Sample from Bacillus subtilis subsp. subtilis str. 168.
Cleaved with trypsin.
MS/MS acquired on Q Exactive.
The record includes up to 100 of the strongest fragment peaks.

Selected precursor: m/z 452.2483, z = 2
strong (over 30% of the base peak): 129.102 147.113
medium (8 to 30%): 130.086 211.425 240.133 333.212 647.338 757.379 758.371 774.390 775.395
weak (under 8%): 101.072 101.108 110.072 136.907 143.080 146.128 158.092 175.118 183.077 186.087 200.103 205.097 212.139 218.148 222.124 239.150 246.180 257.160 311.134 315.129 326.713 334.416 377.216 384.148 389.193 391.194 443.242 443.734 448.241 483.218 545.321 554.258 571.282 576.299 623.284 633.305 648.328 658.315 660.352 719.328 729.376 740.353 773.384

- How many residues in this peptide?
  Residue count: 8.

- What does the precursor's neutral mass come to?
  The calculation (m/z − 1.00728) × 2 returns 902.482 Da.

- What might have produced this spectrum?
  KQAQDSVK
Certainty: very high, 99%

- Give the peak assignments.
    101.072 Imm-Q
  101.108 a(1)
  129.102 y(1)-H2O
  130.086 y(1)-NH3
  147.113 y(1)
  200.103 int QA
  239.150 b(2)-H2O
  240.133 b(2)-NH3
  246.180 y(2)
  257.160 b(2)
  315.129 int AQD
  333.212 y(3)
  443.242 precursor-H2O(2+)
  443.734 precursor-NH3(2+)
  448.241 y(4)
  554.258 b(5)-NH3
  571.282 b(5)
  576.299 y(5)
  647.338 y(6)
  658.315 b(6)
  740.353 b(7)-NH3
  757.379 b(7)
  758.371 y(7)-NH3
  775.395 y(7)

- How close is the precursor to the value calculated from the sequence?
  The calculated m/z is 452.2483, so the error is -0.1 ppm.

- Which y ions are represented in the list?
  y1, y2, y3, y4, y5, y6 and y7.